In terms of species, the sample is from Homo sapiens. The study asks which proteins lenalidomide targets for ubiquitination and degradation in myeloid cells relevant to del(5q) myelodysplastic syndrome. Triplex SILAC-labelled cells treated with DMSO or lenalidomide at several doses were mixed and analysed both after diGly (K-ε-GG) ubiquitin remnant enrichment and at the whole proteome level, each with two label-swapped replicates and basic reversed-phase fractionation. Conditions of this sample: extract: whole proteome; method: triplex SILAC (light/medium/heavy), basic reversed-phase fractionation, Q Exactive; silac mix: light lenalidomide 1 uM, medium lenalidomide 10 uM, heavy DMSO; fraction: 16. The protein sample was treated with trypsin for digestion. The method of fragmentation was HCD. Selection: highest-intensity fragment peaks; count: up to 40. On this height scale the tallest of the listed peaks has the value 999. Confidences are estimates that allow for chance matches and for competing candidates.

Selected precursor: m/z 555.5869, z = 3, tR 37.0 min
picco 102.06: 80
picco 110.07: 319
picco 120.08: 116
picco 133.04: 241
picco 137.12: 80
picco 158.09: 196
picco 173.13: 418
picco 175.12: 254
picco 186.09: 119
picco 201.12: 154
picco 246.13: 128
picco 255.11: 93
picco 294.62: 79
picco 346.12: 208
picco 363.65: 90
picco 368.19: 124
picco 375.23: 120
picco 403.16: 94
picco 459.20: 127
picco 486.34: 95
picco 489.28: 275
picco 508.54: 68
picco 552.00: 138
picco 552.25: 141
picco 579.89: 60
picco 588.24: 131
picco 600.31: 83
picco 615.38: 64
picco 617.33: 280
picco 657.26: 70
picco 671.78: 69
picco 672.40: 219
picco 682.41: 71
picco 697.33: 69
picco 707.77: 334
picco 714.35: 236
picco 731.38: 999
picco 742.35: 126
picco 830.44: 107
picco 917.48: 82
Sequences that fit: {"NAC(cam)IEC(cam)SVNQNSIR": "secure, 99%"}
Formula: C64H109N23O25S2
Intensity explained: 62%
Cleavages seen: 11 of 13
Taxon: Homo sapiens
Residues whose order the peaks leave open: N1-A2, S12-I13
Annotation: 102.06 -> Imm-E; 133.04 -> Imm-C(cam); 158.09 -> a2; 173.13 -> int(SI-CO); 175.12 -> y1; 186.09 -> b2; 201.12 -> int(SI); 346.12 -> b3; 375.23 -> y3; 403.16 -> int(C(cam)IE); 459.20 -> b4; 489.28 -> y4; 588.24 -> b5; 600.31 -> y5-NH3; 617.33 -> y5; 714.35 -> y6-NH3; 731.38 -> y6; 830.44 -> y7; 917.48 -> y8